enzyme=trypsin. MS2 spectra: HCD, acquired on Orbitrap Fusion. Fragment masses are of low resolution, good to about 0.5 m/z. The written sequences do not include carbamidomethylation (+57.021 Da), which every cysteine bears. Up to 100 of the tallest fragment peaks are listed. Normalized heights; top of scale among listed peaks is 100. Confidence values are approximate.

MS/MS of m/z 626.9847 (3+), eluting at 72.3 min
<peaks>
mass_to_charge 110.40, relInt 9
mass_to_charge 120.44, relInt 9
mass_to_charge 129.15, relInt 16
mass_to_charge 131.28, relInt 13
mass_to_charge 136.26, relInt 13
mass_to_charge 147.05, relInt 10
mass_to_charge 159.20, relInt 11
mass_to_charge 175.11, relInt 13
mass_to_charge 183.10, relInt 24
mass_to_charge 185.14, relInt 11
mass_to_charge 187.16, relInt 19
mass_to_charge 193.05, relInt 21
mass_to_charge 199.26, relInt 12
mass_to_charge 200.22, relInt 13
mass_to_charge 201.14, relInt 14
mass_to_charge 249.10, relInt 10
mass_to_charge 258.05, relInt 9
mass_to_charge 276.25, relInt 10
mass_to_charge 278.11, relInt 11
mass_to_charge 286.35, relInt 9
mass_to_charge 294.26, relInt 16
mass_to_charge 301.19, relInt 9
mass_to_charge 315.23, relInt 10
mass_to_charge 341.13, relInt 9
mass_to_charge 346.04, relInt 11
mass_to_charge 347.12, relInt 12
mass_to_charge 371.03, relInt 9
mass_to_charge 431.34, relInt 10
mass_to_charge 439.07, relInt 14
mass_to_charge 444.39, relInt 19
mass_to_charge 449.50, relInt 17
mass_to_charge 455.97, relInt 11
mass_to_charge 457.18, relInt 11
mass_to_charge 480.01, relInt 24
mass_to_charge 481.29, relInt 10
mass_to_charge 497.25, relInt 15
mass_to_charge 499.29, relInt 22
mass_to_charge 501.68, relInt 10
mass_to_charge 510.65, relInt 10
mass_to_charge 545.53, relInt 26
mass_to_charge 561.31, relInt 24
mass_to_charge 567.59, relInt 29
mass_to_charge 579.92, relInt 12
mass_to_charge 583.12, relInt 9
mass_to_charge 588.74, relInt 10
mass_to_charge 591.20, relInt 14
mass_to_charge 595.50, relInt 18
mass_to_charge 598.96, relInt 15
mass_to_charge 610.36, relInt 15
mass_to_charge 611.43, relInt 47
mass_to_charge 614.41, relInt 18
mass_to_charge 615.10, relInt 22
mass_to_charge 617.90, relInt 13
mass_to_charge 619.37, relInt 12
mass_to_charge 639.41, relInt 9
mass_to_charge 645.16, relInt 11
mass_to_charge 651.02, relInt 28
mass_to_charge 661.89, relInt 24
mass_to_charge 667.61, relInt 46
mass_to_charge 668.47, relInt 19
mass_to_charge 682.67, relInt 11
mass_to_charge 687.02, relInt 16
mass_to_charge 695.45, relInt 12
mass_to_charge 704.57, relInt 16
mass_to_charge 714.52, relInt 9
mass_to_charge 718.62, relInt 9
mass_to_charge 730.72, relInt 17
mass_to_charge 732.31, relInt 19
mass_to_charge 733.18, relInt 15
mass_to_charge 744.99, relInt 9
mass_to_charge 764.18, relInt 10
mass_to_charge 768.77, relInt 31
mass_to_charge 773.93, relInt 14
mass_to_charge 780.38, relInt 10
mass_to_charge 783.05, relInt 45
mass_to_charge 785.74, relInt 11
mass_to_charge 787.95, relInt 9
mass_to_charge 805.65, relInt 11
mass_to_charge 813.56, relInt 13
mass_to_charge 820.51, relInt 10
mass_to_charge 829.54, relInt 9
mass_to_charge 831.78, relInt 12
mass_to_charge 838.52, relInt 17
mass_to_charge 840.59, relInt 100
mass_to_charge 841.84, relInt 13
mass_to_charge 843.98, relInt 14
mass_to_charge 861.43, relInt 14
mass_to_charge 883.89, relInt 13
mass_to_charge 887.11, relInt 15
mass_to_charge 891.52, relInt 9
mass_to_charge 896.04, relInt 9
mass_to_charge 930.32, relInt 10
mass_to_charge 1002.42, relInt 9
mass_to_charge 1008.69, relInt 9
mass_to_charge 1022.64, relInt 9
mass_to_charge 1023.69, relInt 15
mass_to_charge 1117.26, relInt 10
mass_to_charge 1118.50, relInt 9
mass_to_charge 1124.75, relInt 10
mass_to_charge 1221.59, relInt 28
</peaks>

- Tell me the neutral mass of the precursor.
  1877.932 Da = 3 × (m/z − 1.00728).

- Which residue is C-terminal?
  Lysine, K.

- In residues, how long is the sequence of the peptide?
  It has 16 residues.

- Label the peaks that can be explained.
  147.05,y1
431.34,y3
891.52,y7
1022.64,y8
1221.59,y10
611.43,y10^2+
732.31,y12^2+
783.05,y13^2+
840.59,y14^2+
200.22,b2
315.23,b3
129.15,y1-H2O
183.10,b2-NH3

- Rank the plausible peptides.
  AQDTEIAQMEAFLQRK (99%)

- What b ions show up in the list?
  b2 and b3.

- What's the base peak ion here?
  What appears at m/z 840.59 is y14^2+, namely the last 14 residues (DTEIAQMEAFLQRK), charge 2+.

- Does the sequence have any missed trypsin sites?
  1 (after R15).